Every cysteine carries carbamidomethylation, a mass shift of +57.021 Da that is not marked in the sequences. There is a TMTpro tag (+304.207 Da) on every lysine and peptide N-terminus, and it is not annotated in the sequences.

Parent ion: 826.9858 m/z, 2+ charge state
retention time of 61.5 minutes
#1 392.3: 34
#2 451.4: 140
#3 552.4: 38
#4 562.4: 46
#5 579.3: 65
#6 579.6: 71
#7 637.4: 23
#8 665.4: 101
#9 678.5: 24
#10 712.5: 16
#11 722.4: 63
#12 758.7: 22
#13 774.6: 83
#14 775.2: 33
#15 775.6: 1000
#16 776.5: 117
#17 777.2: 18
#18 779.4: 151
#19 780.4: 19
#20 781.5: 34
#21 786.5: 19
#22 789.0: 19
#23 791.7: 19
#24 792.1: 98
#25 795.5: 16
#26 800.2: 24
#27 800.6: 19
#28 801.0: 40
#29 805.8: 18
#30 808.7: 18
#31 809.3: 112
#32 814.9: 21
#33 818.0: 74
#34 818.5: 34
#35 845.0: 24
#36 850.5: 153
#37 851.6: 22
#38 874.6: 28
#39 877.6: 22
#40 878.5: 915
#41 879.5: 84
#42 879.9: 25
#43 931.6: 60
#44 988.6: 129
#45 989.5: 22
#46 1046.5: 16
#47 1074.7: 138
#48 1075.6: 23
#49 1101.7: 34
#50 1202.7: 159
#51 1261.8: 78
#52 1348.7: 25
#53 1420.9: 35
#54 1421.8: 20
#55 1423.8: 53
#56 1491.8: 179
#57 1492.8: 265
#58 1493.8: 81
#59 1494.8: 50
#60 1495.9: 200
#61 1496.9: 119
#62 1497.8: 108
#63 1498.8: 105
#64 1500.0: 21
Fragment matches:
392.3 b1
451.4 y1
552.4 b2
562.4 y2-NH3
579.6 y2
637.4 a3
665.4 b3
678.5 y3
722.4 b4
775.6 y4
776.5 y4 13C
779.4 b5
780.4 b5 13C
818.0 precursor-H2O++
850.5 a6
874.6 y5
878.5 b6
879.5 b6 13C
931.6 y6
988.6 y7
989.5 y7 13C
1074.7 b8
1075.6 b8 13C
1101.7 y8
1202.7 b9
1261.8 y9
Candidates, best first:
1) SCLGGVPVQK 0.99
Chemical formula: C60[13C]14H127N15[15N]4O20S | Precursor error: -0.4 ppm | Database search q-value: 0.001 | Species: Streptomyces formicae | Measured neutral mass: 1651.957 Da | Residues the ladder does not order: none

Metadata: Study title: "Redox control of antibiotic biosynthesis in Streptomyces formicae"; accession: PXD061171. The sample was taken from Streptomyces formicae. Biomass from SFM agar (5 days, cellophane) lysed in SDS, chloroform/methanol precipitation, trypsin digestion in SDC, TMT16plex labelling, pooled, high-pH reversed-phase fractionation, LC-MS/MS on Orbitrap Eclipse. Conditions of this sample: material: whole-cell biomass; medium: SFM agar; time: 5 days growth. Proteins were proteolysed with trypsin. Precursors were fragmented using CID; instrument: Orbitrap Eclipse. The fragment scans are low resolution (about ±0.5 m/z).